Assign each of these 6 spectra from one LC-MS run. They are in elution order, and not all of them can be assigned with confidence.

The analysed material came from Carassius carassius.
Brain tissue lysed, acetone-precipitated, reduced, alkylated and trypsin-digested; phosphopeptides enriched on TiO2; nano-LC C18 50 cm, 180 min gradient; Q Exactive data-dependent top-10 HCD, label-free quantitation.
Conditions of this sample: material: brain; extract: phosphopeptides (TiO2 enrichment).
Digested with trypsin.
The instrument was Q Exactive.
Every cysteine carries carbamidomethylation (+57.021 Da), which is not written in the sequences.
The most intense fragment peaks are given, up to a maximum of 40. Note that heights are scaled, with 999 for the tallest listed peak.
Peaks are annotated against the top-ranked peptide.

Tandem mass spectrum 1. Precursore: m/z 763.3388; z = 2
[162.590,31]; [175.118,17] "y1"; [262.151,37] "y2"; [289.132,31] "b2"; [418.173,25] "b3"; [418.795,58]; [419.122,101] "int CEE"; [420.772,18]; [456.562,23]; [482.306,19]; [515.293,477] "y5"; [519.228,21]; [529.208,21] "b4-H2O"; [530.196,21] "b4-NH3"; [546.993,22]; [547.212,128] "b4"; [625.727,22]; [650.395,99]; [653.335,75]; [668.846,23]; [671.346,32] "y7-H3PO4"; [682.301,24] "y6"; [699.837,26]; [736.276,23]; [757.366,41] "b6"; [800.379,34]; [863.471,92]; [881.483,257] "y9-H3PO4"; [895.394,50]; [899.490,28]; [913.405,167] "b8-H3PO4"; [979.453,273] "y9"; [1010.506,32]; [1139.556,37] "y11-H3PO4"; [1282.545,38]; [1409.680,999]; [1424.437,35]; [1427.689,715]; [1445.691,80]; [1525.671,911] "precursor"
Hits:
1. KCEEPLSS[Phospho]PGVSR (very likely)
Mods: phosphorylation on S8
Formula: C59H101N18O25PS
Theoretical neutral mass: 1524.6644 Da
Explained intensity: 50%
Precursor neutral mass: 1524.663 Da

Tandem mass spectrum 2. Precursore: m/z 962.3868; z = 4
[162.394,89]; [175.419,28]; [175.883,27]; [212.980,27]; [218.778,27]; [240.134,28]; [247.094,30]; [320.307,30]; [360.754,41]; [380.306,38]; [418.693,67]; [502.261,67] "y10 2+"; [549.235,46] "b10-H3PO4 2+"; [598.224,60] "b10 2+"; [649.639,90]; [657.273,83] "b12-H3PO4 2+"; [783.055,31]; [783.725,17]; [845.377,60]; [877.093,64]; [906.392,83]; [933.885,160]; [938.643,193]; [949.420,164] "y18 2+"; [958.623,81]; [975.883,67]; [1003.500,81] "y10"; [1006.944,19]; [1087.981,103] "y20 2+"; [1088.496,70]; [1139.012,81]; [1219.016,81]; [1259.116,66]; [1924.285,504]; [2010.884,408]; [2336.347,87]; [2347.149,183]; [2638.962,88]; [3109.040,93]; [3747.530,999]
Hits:
1. RTDS[Phospho]THSSNESECTYNSEFAESEDGTRGGEDAIK (long shot)
2. RTDSTHS[Phospho]SNESECTYNSEFAESEDGTRGGEDAIK (long shot)
3. RTDSTHSS[Phospho]NESECTYNSEFAESEDGTRGGEDAIK (long shot)
4. RT[Phospho]DSTHSSNESECTYNSEFAESEDGTRGGEDAIK (long shot)
Precursor neutral mass: 3845.518 Da

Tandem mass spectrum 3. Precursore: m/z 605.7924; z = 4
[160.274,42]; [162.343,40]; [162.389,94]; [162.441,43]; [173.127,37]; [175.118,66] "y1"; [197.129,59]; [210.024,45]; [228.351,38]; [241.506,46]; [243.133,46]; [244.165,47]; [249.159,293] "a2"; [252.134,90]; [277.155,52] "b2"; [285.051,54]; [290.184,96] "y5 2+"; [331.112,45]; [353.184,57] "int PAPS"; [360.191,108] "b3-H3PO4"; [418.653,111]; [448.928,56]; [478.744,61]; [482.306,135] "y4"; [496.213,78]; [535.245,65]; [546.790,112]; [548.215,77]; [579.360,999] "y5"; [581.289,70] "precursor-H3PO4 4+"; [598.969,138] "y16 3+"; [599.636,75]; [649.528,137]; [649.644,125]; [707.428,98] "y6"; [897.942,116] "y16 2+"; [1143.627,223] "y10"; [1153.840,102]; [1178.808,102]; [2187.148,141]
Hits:
1. YIT[Phospho]PAPSAKTS[Phospho]PTTHQPPPIR (toss-up)
2. YIT[Phospho]PAPS[Phospho]AKTSPTTHQPPPIR (long shot)
3. YIT[Phospho]PAPSAKT[Phospho]SPTTHQPPPIR (long shot)
Precursor neutral mass: 2419.140 Da

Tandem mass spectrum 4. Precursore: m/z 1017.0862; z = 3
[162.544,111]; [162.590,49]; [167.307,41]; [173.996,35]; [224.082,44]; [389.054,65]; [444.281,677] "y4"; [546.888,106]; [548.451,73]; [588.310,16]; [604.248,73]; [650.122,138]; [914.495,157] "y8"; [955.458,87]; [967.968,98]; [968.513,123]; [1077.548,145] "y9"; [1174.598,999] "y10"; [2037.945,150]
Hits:
1. KKQGS[Phospho]IDSDM[Oxidation]EDS[Phospho]DYPYNENIPSIK (long shot)
2. KKQGSIDS[Phospho]DM[Oxidation]EDS[Phospho]DYPYNENIPSIK (long shot)
3. KKQGS[Phospho]IDS[Phospho]DM[Oxidation]EDSDYPYNENIPSIK (long shot)
Precursor neutral mass: 3048.237 Da

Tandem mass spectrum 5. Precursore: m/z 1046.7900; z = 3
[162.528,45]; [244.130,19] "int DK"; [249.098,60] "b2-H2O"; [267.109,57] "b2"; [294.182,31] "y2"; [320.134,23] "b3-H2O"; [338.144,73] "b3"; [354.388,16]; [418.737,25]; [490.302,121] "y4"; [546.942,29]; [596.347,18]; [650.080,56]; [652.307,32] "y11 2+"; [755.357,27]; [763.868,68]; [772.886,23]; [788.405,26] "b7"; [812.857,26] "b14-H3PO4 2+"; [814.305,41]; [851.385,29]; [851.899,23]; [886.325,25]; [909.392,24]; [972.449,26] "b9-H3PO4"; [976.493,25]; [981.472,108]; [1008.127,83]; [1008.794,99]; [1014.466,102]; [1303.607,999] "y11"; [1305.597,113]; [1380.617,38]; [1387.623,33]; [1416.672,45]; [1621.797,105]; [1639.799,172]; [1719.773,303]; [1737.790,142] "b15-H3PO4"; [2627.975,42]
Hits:
1. EHALSHIS[Phospho]DES[Phospho]LDKIPEEEEEAPVFK (likely)
2. EHALS[Phospho]HISDES[Phospho]LDKIPEEEEEAPVFK (long shot)
Precursor neutral mass: 3137.348 Da

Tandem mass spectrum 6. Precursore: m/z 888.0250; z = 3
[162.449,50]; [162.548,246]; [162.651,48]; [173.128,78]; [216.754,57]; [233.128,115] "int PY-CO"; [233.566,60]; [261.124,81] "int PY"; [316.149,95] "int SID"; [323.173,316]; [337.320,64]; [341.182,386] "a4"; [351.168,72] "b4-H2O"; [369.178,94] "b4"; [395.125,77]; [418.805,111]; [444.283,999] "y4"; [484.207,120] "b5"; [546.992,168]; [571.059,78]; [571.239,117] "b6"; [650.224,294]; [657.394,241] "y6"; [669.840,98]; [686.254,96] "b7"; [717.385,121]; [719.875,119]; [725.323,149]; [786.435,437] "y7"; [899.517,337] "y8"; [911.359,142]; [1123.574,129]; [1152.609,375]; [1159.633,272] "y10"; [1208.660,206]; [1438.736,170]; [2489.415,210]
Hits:
1. [Gln->pyro-Glu]-QGSIDSDMEDS[Phospho]DCPYIENVPSIK (very likely)
Mods: cyclisation to pyroglutamate on the N-terminus and phosphorylation on S11
Formula: C107H165N26O47PS2
Theoretical neutral mass: 2661.0499 Da
Explained intensity: 51%
Precursor neutral mass: 2661.053 Da